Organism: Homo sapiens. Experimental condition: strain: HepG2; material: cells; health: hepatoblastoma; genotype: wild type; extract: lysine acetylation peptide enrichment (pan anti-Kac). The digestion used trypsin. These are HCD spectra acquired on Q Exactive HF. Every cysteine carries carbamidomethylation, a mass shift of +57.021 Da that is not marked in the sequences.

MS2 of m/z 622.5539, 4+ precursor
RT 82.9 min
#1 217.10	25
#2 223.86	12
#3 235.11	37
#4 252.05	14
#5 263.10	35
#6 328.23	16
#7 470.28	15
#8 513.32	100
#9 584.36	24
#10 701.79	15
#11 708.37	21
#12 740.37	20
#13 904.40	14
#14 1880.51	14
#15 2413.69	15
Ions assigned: 513.32 y4; 740.37 y12(2+); 263.10 b2; 708.37 y12-CH4SO(2+); 235.11 a2
Sequence: FDASFFGVHPK[+42.0106]QAHTM[+15.9949]DPQLR
Chance of being right: 0.60
Observed mass: 2486.186 Da